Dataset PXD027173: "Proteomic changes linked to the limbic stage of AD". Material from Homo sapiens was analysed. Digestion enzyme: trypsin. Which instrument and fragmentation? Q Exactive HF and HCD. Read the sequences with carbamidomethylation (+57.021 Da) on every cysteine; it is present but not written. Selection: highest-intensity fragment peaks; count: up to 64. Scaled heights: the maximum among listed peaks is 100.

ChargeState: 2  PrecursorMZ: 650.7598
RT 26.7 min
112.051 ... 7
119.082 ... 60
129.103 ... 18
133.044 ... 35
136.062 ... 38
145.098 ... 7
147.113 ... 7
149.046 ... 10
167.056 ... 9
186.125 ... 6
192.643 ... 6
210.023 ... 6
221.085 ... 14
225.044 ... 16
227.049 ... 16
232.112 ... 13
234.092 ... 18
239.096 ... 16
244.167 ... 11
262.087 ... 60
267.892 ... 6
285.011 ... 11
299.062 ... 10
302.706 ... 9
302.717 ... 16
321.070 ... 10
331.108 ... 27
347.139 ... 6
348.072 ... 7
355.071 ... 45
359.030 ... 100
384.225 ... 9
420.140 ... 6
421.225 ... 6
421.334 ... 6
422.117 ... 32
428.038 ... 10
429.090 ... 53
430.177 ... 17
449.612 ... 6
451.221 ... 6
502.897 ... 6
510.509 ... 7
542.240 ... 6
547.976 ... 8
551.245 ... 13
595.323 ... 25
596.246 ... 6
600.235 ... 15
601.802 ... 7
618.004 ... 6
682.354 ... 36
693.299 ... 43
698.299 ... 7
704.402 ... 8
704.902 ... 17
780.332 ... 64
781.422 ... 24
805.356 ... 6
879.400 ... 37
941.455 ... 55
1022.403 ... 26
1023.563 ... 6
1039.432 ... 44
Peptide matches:
* TCCVSPNAS[+79.9663]PK, very high, 99%
Molecular formula: C48H82N15O21PS2; Calculated monoisotopic mass: 1299.4989 Da; Precursor error: +4.7 ppm; Matched intensity: 48%; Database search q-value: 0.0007; Source protein: Cyclin-Y-like protein 1 (CCNYL1, Q8N7R7); Position in protein: 6-16; Organism: Homo sapiens; Measured neutral mass: 1299.505 Da; Peptide ends: one end was not made by the enzyme; Stretches of unproven order: N7-S9
Ions assigned: 147.113 [y1+], 244.167 [y2+], 596.246 [y5+], 693.299 [y6+], 780.332 [y7+], 879.400 [y8+], 1039.432 [y9+], 600.235 [y10++], 262.087 [b2+], 422.117 [b3+], 129.103 [y1-H2O+], 384.225 [y4-H3PO4+], 595.323 [y6-H3PO4+], 682.354 [y7-H3PO4+], 781.422 [y8-H3PO4+], 941.455 [y9-H3PO4+], 1022.403 [y9-NH3+], 551.245 [y10-H3PO4++], 234.092 [a2+], 321.070 [int(CC)], 347.139 [int(CVS)], 420.140 [int(CCV)], 133.044 [immonium C(cam)]